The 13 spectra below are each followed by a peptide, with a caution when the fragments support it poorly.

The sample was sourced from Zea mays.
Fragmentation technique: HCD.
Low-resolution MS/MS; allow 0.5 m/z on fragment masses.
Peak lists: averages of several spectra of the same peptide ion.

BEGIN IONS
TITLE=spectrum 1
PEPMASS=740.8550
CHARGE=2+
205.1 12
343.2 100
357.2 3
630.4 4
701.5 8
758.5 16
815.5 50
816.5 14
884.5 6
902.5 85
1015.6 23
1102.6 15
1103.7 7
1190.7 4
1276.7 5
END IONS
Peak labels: y3 343.2 | y7 701.5 | y8 758.5 | y9 815.5 | y10 902.5 | y11 1015.6 | y12 1102.6 | y14 1276.7 | b2 205.1 | y10-H2O 884.5 | y9 M+1 816.5 | y12 M+1 1103.7
Proposed sequence: GFSSSLSGGTAADPAR (secure, 99%)

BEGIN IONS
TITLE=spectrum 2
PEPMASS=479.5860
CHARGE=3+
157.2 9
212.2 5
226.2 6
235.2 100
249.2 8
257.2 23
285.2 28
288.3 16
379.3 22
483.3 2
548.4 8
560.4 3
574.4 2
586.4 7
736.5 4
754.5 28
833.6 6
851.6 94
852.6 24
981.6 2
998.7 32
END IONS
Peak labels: y2 288.3 | y6 754.5 | y7 851.6 | y8 998.7 | y9^3+ 379.3 | b5 586.4 | y1-H2O 157.2 | y6-H2O 736.5 | y7-H2O 833.6 | y8-NH3 981.6 | y7 M+1 852.6
Proposed sequence: GFPHFPSLEHLR (probable, 90%)

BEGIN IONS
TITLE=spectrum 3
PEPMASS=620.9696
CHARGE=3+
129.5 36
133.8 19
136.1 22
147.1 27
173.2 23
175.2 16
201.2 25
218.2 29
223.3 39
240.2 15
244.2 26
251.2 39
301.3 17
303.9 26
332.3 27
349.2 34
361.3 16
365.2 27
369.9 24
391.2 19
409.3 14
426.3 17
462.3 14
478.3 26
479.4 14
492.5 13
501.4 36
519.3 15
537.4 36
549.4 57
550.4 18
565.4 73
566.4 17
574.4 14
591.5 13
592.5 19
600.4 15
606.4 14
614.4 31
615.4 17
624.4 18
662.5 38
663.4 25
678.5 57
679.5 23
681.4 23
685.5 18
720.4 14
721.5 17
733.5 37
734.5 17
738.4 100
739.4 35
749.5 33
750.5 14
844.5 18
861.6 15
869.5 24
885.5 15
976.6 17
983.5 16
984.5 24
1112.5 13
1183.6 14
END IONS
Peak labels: y1 147.1 | y2 218.2 | y3 349.2 | y3^2+ 175.2 | y4 462.3 | y5 549.4 | y6 662.5 | y7 733.5 | y8 861.6 | y9 976.6 | b2 251.2 | b4 409.3 | b5 537.4 | b6 624.4 | b7 681.4 | b8 738.4 | b8^2+ 369.9 | b9 885.5 | b12^2+ 600.4 | y2-NH3 201.2 | y8-NH3 844.5 | b4-H2O 391.2 | b5-H2O 519.3 | b6-H2O 606.4 | b8-H2O 720.4 | a2 223.3 | y5 M+1 550.4 | y7 M+1 734.5 | b8 M+1 739.4
Proposed sequence: HIGTQSGGM[+15.9949]DQAISIMAK (favoured, 80%); or HIGTQSGGMDQAISIM[+15.9949]AK (outside chance, 20%)
These differ only in where the modification sits.

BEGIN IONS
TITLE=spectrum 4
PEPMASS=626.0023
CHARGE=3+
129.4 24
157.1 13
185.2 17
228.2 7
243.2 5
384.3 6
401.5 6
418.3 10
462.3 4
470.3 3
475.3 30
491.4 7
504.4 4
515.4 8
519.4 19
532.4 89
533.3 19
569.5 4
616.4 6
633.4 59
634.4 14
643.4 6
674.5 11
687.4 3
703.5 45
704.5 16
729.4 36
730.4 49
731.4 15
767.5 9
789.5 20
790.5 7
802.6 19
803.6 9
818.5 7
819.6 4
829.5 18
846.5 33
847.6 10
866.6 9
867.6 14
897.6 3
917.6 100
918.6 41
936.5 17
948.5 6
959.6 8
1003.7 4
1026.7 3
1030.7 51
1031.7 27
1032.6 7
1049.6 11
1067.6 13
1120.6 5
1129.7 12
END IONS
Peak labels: y4 418.3 | y5 475.3 | y6 532.4 | y7 633.4 | y9 846.5 | y10 959.6 | b5 519.4 | b7 703.5 | b8 802.6 | b9 917.6 | b10 1030.7 | b11 1129.7 | y1-H2O 157.1 | y7-NH3 616.4 | y9-NH3 829.5 | a5 491.4 | y6 M+1 533.3 | y7 M+1 634.4 | b7 M+1 704.5 | b8 M+1 803.6 | y9 M+1 847.6 | b9 M+1 918.6 | b10 M+1 1031.7
Proposed sequence: KYGAVLAVDLVNTGGGEGR (secure, 99%)

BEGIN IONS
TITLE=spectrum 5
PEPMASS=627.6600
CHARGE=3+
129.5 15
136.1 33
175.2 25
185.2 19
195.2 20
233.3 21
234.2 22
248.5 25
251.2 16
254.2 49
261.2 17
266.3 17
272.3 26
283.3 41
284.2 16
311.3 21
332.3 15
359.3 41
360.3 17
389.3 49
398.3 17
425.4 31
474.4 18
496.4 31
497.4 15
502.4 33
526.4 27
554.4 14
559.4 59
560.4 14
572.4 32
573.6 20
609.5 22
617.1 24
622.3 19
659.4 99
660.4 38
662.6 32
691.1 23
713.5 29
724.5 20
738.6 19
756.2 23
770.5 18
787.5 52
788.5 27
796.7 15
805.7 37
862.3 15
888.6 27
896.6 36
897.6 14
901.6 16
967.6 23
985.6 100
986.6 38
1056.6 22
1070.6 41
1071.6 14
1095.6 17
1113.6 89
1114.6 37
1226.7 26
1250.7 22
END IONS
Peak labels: y1 175.2 | y3 425.4 | y4 572.4 | y5 659.4 | y6 787.5 | y7 888.6 | y8 985.6 | y9 1056.6 | y10 1113.6 | y11 1250.7 | y13^2+ 756.2 | y14^2+ 805.7 | y15^2+ 862.3 | b3 272.3 | b9 896.6 | y4-H2O 554.4 | y6-NH3 770.5 | y8-H2O 967.6 | y10-H2O 1095.6 | y11-H2O^2+ 617.1 | b3-H2O 254.2 | Y immonium 136.1 | y5 M+1 660.4 | y6 M+1 788.5 | b9 M+1 897.6 | y8 M+1 986.6 | y10 M+1 1114.6
Proposed sequence: GTIVFLHGAPTQSFSYR (secure, 99%)

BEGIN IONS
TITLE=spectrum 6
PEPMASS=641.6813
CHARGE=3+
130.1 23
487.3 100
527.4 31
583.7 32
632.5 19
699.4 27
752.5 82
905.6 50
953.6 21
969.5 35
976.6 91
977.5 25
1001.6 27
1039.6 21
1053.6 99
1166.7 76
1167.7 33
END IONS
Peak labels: y4 487.3 | y6 752.5 | y9 1053.6 | y9^2+ 527.4 | y10 1166.7 | y10^2+ 583.7 | y17^2+ 905.6 | b10-H2O 953.6 | y10 M+1 1167.7
Proposed sequence: IAESGSIVITSIHQPSQR (probable, 90%)

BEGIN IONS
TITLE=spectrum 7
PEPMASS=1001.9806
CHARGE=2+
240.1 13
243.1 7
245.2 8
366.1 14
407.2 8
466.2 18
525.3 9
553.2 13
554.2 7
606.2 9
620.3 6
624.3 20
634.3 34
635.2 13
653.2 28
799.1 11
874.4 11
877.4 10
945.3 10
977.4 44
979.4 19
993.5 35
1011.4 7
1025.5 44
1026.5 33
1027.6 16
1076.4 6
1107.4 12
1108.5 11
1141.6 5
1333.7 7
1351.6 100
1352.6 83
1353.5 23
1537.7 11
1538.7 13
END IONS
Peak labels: y7 877.4 | y9 1107.4 | y11 1351.6 | y13 1537.7 | b4 466.2 | b5 553.2 | b9 1011.4 | y11-H2O 1333.7 | b2-H2O 240.1 | b6-H2O 634.3 | a5 525.3 | a6 624.3 | y11 M+1 1352.6 | y13 M+1 1538.7
Proposed sequence: KEHASVPFDDQC[+57.0215]SILEK (probable, 90%)

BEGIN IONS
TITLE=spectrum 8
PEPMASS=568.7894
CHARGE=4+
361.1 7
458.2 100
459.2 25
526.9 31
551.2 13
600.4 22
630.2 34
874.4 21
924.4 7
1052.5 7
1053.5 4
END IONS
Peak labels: y3 361.1 | y4 458.2 | y6 630.2 | b5 551.2 | b8 924.4 | b9 1052.5 | b9^2+ 526.9 | b10^2+ 600.4 | y4 M+1 459.2 | b9 M+1 1053.5
Proposed sequence: KVEGHPYLQFASGDIGDPSVR (probable, 90%)

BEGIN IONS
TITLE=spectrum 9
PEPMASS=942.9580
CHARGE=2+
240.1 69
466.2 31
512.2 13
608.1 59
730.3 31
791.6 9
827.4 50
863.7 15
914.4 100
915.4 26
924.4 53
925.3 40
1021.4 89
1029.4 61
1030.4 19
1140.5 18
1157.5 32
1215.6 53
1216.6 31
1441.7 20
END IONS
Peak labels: y3 466.2 | y7 914.4 | y8 1029.4 | y9 1157.5 | y12 1441.7 | y15^2+ 863.7 | y9-NH3 1140.5 | b3-H2O 240.1 | y7 M+1 915.4 | y8 M+1 1030.4
Proposed sequence: GTVEGGINQDGIDYYKR (probable, 90%)
Source protein: 4-hydroxy-7-methoxy-3-oxo-3,4-dihydro-2H-1,4-benzoxazin-2-yl glucoside beta-D-glucosidase 2, chloroplastic (GLU2, Q41761)
Protein positions: 159-175

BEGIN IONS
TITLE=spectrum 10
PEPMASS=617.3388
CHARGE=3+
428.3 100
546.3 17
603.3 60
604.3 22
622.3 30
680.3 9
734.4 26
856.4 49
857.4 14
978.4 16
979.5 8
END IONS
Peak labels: y5 546.3 | y8^2+ 428.3 | b7 734.4 | b6-H2O 603.3 | b6-H2O M+1 604.3
Proposed sequence: HILASVLSSSPPDISQAK (uncertain, 60%); or other (uncertain, 40%)

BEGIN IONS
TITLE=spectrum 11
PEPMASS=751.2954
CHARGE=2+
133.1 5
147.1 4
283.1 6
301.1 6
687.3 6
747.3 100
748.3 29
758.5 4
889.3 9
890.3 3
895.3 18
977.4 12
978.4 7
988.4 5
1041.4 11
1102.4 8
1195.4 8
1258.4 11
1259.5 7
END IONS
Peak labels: y7 747.3 | y9 1041.4 | y11 1258.4 | b3 301.1 | b3-H2O 283.1 | y7 M+1 748.3 | y11 M+1 1259.5
Proposed sequence: GWGC[+57.0215]M[+15.9949]FPEGDSSR (probable, 90%)
Source protein: Methylenetetrahydrofolate reductase (NADH) 1 (Q9SE94)
Protein positions: 550-562

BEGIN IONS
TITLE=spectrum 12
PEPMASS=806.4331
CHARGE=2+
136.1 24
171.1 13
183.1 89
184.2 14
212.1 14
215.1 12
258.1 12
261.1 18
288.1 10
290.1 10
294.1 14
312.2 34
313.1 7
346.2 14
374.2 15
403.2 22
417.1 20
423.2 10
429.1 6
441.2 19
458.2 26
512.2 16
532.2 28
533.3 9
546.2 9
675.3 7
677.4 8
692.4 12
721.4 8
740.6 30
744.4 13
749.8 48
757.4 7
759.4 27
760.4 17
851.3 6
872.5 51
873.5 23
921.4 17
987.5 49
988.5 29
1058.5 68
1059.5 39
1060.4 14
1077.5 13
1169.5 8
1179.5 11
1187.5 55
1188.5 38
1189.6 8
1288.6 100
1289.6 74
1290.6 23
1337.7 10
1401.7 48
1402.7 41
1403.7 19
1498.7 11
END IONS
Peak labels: y2 290.1 | y3 403.2 | y4 532.2 | y6 759.4 | y7 872.5 | y8 987.5 | y9 1058.5 | y10 1187.5 | y11 1288.6 | y12 1401.7 | y13 1498.7 | y13^2+ 749.8 | y10-H2O 1169.5 | y12-H2O^2+ 692.4 | a2 183.1 | y4 M+1 533.3 | y6 M+1 760.4 | y7 M+1 873.5 | y8 M+1 988.5 | y9 M+1 1059.5 | y10 M+1 1188.5 | y11 M+1 1289.6 | y12 M+1 1402.7
Proposed sequence: IPLTEADLQVELDR (secure, 99%)

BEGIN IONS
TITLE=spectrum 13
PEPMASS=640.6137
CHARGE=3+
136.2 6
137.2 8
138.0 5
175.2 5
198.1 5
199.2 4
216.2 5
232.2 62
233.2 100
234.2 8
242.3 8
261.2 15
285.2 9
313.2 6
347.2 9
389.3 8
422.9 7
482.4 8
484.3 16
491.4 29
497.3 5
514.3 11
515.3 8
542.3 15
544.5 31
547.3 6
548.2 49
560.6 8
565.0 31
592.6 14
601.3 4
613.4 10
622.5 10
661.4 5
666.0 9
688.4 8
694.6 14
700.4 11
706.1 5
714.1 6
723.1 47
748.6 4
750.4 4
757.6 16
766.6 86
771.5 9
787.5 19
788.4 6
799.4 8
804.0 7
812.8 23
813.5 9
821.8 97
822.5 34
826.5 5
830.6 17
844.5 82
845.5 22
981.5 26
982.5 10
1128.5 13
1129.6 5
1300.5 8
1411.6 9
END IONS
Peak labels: y1 175.2 | y2 232.2 | y3 347.2 | y4 484.3 | y5 613.4 | y6 700.4 | y7 787.5 | y8 844.5 | y8^2+ 422.9 | y9 981.5 | y9^2+ 491.4 | y10 1128.5 | y10^2+ 565.0 | y11^2+ 622.5 | y12^2+ 666.0 | y13^2+ 694.6 | y14^2+ 723.1 | y15^2+ 766.6 | y16^2+ 830.6 | b2 261.2 | b3 389.3 | y8-H2O 826.5 | y14-H2O^2+ 714.1 | y15-H2O^2+ 757.6 | a2 233.2 | y9-H2O^2+ or y14^3+ 482.4 | y7 M+1 788.4 | y8 M+1 845.5 | y9 M+1 982.5 | y10 M+1 1129.6
Proposed sequence: FIQSGGSDFHGSSEHDGR (secure, 99%)